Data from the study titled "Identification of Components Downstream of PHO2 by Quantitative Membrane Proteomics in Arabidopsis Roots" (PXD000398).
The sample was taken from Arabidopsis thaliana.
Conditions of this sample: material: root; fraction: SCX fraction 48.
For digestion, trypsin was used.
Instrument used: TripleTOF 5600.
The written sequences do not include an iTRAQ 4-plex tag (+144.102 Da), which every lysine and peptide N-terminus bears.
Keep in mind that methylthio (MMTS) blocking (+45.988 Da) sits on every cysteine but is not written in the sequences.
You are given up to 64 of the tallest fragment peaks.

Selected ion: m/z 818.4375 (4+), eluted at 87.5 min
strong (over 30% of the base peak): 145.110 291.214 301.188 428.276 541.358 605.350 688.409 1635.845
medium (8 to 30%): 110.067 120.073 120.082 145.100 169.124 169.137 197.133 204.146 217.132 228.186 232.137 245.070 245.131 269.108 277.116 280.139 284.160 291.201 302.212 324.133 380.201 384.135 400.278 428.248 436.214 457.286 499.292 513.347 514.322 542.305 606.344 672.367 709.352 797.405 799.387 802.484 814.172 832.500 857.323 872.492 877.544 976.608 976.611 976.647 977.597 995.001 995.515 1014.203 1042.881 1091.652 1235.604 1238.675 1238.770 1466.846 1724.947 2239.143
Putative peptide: SPVIFIGTGEHMDEFEVFDVKPFVSR
Confidence in the match: 90%
Modifications: only the fixed ones
Chemical formula: C146[13C]6H228N34[15N]2O42S
Error: +16.3 ppm
Explained intensity: 36%
Cleavages seen: 9 of 25
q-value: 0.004
Order taken from the database: P2-F5, G7-E10, M12-F18, P22-R26
Assigned peaks: 120.082: immonium F; 145.110: whole tag; 204.146: a1; 232.137: b1; 324.133: int. GEH; 384.135: int. HMD; 605.350: y5; 688.409: b5; 709.352: y16^3; 814.172: prec-NH3^4; 877.544: y6; 976.608: y7; 995.001: y15^2; 1091.652: y8; 1235.604: y20^2; 1635.845: prec^2; 1724.947: y13-H2O